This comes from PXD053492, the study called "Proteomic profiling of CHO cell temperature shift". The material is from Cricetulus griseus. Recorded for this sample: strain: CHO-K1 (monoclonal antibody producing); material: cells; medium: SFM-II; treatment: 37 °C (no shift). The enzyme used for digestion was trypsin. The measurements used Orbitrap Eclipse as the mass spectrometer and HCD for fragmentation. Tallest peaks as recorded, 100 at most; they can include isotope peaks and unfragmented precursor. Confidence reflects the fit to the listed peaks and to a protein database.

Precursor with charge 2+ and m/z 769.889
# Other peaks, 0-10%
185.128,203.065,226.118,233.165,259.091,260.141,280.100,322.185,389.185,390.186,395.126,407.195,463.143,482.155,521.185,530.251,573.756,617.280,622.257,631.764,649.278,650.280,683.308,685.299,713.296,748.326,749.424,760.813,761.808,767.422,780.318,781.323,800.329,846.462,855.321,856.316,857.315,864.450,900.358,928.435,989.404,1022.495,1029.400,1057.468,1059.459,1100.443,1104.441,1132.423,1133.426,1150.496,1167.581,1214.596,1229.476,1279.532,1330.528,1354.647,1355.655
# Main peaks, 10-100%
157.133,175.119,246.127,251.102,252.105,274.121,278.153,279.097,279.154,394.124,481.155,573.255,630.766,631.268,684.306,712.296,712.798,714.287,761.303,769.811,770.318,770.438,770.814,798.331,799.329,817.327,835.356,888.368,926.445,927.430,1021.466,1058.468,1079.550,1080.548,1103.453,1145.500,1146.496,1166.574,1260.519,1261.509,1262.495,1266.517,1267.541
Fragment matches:
157.133 a2
175.119 y1
185.128 b2
322.185 y2
749.424 y6
846.462 y7-H2O
864.450 y7
1079.550 y10
1080.548 y10 M+1
1166.574 y11
1167.581 y11 M+1
1354.647 y13
1355.655 y13 M+1
First choice: ALSTSGGTDNTLVFR [0.90]
Modified residues: none
Calculated monoisotopic mass: 1537.7736 Da
Bond coverage: 7 of 14
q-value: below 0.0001
Protein match: KN motif and ankyrin repeat domain-containing protein 2 (Kank2, A0A8C2MPA3)
Location: 367-381
Taxon: Cricetulus griseus
Measured neutral mass: 1537.763 Da
Order not fixed by the main ion series: A1-L2, S3-T4, G6-T8, N10-V13
Likely interfering peptide: C[Carbamidomethyl]IYNTAGFYC[Carbamidomethyl]DR [z=2] - b2 274.121, y6 817.327, y7 888.368, y8 989.404, y9 1103.453, y10 1266.517